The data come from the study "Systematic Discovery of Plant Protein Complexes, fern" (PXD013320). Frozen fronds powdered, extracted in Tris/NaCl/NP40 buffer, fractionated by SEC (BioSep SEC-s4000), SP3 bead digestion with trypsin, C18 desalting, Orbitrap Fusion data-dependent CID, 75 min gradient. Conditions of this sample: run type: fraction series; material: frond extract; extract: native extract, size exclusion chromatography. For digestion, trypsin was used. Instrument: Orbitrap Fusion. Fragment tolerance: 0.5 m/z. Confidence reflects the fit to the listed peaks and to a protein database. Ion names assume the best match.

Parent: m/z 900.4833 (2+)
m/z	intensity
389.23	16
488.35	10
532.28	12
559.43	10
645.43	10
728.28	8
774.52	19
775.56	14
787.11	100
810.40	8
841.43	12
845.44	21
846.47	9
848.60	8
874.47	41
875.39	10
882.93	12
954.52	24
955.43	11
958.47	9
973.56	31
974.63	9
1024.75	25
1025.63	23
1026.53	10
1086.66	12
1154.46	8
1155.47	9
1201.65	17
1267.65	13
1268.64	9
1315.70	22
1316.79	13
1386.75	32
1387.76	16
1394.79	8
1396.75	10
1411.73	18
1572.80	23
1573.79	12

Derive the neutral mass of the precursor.
Result 1798.952 Da; calc: (m/z − 1.00728) × 2.

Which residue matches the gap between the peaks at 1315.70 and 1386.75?
With a residue mass of 71.04, alanine (A) matches the gap of 71.05.

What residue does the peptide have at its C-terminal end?
Lysine, symbol K.

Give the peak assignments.
389.23  y3
488.35  y4
559.43  y5
874.47  y8
973.56  y9
1086.66  y10
1201.65  y11
1315.70  y12
1386.75  y13
1572.80  y14
787.11  y14^2
1411.73  b13
810.40  b7-NH3
875.39  y8 iso1
974.63  y9 iso1
1316.79  y12 iso1
1387.76  y13 iso1
1573.79  y14 iso1

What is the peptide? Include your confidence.
* NIWANDLVDSIAVLEK, very strong

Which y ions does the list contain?
y3, y4, y5, y8, y9, y10, y11, y12, y13 and y14.

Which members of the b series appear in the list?
b13.